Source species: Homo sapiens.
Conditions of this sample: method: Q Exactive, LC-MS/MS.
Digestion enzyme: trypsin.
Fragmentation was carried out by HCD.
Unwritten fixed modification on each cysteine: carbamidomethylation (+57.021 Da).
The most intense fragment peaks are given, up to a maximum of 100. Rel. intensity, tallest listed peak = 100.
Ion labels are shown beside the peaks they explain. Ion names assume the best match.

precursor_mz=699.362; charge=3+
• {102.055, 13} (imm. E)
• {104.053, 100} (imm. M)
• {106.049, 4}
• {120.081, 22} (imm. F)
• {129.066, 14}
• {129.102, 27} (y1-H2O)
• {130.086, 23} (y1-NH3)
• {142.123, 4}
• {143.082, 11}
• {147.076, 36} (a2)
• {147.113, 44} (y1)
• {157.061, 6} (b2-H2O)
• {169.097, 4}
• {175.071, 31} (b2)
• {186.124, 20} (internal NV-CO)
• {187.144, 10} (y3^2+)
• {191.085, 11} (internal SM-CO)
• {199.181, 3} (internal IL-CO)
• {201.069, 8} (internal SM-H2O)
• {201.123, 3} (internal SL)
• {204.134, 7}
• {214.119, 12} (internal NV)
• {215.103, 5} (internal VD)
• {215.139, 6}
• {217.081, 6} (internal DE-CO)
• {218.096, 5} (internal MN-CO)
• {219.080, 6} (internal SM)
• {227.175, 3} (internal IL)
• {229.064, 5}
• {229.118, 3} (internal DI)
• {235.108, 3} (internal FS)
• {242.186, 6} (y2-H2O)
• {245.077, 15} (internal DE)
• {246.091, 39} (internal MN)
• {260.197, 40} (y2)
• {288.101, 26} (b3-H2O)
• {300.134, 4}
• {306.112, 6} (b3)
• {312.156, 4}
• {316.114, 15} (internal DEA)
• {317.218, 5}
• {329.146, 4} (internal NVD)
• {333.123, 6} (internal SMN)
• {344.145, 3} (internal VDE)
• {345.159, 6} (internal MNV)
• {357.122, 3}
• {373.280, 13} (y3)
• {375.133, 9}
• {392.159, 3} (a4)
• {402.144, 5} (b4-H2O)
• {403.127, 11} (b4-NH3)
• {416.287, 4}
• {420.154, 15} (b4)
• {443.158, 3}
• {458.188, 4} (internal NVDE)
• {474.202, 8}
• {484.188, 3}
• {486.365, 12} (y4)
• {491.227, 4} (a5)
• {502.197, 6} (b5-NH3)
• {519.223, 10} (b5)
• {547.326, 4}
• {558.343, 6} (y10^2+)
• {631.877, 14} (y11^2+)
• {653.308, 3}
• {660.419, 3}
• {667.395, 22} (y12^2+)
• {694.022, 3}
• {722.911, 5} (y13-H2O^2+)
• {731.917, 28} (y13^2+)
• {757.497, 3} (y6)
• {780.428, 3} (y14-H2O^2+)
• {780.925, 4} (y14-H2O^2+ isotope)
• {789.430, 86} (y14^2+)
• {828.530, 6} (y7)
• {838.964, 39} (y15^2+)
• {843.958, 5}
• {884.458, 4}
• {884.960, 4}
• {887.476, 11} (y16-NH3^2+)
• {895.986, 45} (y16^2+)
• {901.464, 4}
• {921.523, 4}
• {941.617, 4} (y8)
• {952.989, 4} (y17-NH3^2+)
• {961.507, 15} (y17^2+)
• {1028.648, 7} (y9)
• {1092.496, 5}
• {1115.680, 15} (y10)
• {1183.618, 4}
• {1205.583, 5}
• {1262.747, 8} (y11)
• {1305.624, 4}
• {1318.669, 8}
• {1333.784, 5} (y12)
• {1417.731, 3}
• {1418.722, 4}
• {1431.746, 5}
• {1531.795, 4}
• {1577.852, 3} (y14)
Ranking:
1) SSMNVDEAFSSLARDILLK: secure
Modifications: none | Molecular formula: C90H150N24O31S | Theoretical neutral mass: 2095.0620 Da | Protein's organism: Homo sapiens | Precursor neutral mass: 2095.064 Da